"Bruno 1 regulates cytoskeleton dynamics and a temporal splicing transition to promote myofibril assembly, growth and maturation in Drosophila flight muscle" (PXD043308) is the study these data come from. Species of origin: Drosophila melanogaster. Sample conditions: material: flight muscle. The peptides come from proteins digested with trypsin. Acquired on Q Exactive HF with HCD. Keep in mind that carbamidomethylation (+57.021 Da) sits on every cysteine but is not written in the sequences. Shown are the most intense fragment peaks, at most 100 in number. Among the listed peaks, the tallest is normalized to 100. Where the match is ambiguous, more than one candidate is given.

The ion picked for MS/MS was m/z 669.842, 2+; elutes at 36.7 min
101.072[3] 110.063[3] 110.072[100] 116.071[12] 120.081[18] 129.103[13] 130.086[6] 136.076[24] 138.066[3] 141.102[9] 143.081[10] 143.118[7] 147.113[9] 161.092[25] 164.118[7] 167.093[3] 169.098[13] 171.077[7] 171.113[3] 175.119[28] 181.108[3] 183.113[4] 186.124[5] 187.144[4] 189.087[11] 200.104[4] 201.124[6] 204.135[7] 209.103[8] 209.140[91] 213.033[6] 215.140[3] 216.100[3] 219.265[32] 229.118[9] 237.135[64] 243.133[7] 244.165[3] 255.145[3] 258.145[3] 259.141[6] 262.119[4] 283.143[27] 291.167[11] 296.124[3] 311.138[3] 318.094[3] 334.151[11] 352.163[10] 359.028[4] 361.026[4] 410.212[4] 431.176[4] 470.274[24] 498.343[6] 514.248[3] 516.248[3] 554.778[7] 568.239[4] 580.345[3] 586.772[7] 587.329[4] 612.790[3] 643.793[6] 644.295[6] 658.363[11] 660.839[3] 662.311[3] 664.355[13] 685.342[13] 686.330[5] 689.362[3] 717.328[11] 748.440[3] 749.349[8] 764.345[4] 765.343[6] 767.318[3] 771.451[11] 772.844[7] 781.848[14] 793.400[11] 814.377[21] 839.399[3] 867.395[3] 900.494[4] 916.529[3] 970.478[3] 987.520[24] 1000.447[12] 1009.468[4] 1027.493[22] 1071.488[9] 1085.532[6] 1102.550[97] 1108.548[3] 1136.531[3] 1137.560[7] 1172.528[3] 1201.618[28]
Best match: HVDSELAQNAVR
Conf.: 99%
Lower-ranked matches: none in contention
Modified residues: none | Chemical formula: C55H91N19O20 | Theoretical neutral mass: 1337.6688 Da | Protein match: Armadillo segment polarity protein (arm, P18824) | Protein positions: 483-494 | Organism: Drosophila melanogaster | Measured neutral mass: 1337.669 Da | Order not shown by the fragments: Q8-V11
Labelled peaks: 110.072 is immonium H; 1102.550 is y10; 209.140 is a2; 237.135 is b2; 1201.618 is y11; 175.119 is y1; 987.520 is y9; 334.151 is b3-H2O; 658.363 is y6; 771.451 is y7; 352.163 is b3; 243.133 is internal-EL; 143.118 is internal-AV-CO; 1085.532 is y10-NH3; 900.494 is y8; 587.329 is y5; 200.104 is internal-AQ; 568.239 is b5; 171.113 is internal-AV; 660.839 is precursor-H2O 2+; 101.072 is immonium Q; 215.140 is internal-EL-CO
Another precursor seems to contribute: IDSDLEGHPTPR (2+), giving 229.118 is b2; 431.176 is b4; 470.274 is y4; 664.355 is y6; 793.400 is y7